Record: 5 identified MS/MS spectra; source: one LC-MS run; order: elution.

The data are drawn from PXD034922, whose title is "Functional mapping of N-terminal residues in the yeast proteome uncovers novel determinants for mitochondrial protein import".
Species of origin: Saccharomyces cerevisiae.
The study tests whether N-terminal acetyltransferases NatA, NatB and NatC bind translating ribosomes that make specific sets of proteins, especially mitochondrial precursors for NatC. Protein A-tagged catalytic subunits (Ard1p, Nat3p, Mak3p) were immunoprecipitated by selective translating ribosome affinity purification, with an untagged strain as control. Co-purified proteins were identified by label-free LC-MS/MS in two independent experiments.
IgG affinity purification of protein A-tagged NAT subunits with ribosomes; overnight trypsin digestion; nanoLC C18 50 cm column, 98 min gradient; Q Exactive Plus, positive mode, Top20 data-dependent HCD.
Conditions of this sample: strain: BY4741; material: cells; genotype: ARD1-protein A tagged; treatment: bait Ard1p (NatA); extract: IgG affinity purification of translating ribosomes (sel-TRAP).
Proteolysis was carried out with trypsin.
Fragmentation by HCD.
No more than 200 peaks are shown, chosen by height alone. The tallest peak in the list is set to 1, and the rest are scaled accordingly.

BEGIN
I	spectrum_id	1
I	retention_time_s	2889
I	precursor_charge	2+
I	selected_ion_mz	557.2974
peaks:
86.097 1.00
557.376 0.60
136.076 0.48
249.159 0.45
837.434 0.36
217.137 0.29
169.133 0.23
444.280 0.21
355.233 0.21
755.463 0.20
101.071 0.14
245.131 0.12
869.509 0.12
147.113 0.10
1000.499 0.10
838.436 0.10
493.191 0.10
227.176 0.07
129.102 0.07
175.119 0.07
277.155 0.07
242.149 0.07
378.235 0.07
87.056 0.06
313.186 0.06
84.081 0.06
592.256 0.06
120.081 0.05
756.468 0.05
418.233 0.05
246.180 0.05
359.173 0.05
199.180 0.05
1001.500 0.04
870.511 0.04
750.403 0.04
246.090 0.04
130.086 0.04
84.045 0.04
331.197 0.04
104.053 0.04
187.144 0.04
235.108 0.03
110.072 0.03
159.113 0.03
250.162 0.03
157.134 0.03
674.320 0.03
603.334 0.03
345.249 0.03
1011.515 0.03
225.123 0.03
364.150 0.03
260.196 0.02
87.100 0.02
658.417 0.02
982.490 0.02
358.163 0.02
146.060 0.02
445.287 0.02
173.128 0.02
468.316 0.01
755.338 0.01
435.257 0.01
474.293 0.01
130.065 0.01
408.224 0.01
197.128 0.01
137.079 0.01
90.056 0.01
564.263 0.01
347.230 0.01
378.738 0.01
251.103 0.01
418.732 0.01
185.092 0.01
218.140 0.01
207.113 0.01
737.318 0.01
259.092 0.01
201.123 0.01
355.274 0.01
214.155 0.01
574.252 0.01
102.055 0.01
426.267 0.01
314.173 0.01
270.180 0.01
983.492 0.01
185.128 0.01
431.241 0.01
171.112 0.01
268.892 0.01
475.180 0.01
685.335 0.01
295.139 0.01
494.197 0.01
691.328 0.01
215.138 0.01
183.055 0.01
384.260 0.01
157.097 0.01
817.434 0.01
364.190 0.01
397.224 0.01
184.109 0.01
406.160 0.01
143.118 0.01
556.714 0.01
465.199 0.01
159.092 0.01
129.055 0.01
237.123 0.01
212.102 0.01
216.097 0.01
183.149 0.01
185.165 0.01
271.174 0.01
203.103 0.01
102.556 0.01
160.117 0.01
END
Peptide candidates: {"IYSFEEVVK": 0.99}
Theoretical neutral mass: 1112.5754 Da
Ion assignments: 86.10 imm(L/I), 136.08 imm(Y), 249.16 a(2)+, 837.43 y(7)+, 147.11 y(1)+, 1000.50 y(8)+, 838.44 y(7)+ M+1, 493.19 int(SFEE), 129.10 y(1)-H2O+, 277.16 b(2)+, 84.08 imm(K-NH3), 120.08 imm(F), 246.18 y(2)+, 1001.50 y(8)+ M+1, 750.40 y(6)+, 130.09 y(1)-NH3+, 84.05 imm(E-H2O), 235.11 int(SF), 250.16 a(2)+ M+1, 603.33 y(5)+, 345.25 y(3)+, 364.15 int(SFE), 87.10 imm(L/I) M+1, 982.49 y(8)-H2O+, 358.16 int(EEV), 474.29 y(4)+, 137.08 imm(Y) M+1, 251.10 int(YS), 207.11 int(SF-CO), 259.09 int(EE), 102.06 imm(E), 983.49 y(8)-H2O+ M+1, 494.20 int(SFEE) M+1, 364.19 b(3)+, 406.16 int(FEE)

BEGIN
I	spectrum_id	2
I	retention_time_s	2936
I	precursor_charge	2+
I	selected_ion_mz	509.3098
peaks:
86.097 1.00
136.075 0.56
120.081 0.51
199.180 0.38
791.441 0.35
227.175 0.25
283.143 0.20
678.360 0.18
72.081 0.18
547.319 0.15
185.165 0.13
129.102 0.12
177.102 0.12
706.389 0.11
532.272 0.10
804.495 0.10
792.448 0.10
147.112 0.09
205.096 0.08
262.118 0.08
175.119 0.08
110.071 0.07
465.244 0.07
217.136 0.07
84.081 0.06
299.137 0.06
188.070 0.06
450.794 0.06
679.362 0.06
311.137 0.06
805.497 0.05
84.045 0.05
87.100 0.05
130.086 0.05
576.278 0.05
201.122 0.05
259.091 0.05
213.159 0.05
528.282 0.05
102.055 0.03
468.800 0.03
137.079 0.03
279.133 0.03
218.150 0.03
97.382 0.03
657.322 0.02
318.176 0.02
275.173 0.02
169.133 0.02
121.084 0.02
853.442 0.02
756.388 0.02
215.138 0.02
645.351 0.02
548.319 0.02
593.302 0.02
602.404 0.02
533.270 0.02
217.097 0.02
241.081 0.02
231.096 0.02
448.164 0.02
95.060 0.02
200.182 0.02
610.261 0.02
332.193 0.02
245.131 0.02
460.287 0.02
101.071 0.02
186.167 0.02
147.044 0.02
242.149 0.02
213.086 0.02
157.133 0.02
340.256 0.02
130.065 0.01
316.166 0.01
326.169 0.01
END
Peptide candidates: {"LIIMSATLR": 0.99}
Theoretical neutral mass: 1016.6052 Da
Ion assignments: 86.10 imm(L/I), 199.18 a(2)+, 791.44 y(7)+, 227.18 b(2)+, 678.36 y(6)+, 547.32 y(5)+, 792.45 y(7)+ M+1, 175.12 y(1)+, 679.36 y(6)+ M+1, 87.10 imm(L/I) M+1, 548.32 y(5)+ M+1, 200.18 a(2)+ M+1, 460.29 y(4)+, 340.26 b(3)+
Probable co-eluting peptide: YFLQFGNK (2+, m/z 508.76): 147.11 y(1)+, 311.14 b(2)+, 318.18 y(3)+, 465.24 y(4)+, 593.30 y(5)+, 706.39 y(6)+

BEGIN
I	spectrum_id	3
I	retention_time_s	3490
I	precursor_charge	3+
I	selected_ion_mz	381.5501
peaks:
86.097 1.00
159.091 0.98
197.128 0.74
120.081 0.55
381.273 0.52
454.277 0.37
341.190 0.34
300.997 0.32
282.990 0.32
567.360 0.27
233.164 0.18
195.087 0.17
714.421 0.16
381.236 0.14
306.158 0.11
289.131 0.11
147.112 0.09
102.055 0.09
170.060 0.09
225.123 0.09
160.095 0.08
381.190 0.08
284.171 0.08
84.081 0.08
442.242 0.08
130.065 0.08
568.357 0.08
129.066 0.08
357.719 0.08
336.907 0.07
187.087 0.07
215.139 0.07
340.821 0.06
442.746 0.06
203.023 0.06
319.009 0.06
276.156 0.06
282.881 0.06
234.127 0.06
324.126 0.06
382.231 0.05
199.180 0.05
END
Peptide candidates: {"ELWFLIGHK": 0.99}
Theoretical neutral mass: 1141.6284 Da
Ion assignments: 86.10 imm(L/I), 159.09 imm(W), 120.08 imm(F), 454.28 y(4)+, 341.19 y(3)+, 567.36 y(5)+, 195.09 int(GH), 714.42 y(6)+, 147.11 y(1)+, 102.06 a(1)+, 225.12 b(2)-H2O+, 160.10 imm(W) M+1, 284.17 y(2)+, 84.08 imm(K-NH3), 442.24 y(7)-NH3++, 357.72 y(6)++, 215.14 a(2)+, 442.75 y(7)-NH3++ M+1

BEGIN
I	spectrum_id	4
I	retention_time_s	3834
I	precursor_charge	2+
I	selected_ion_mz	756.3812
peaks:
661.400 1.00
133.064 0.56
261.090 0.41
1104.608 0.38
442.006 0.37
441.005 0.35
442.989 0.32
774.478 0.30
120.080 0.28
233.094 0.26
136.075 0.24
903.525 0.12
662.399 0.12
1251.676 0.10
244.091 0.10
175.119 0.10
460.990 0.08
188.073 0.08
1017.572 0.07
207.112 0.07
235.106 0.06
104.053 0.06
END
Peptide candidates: {"MEFSNEIPIYIR": 0.99}
Theoretical neutral mass: 1510.7490 Da
Ion assignments: 661.40 y(5)+, 261.09 b(2)+, 1104.61 y(9)+, 774.48 y(6)+, 120.08 imm(F), 233.09 a(2)+, 136.08 imm(Y), 903.53 y(7)+, 662.40 y(5)+ M+1, 1251.68 y(10)+, 244.09 int(NE), 175.12 y(1)+, 1017.57 y(8)+, 207.11 int(FS-CO), 235.11 int(FS), 104.05 imm(M)

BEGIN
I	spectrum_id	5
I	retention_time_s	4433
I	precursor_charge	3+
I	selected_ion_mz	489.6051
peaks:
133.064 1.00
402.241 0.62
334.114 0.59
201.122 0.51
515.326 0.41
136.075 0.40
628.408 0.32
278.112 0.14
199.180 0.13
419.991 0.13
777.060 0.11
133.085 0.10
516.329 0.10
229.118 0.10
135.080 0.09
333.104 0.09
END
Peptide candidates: {"DIYNYGLIILNR": 0.90}
Theoretical neutral mass: 1465.7929 Da
Ion assignments: 402.24 y(3)+, 201.12 a(2)+, 515.33 y(4)+, 136.08 imm(Y), 628.41 y(5)+, 278.11 int(YN), 516.33 y(4)+ M+1, 229.12 b(2)+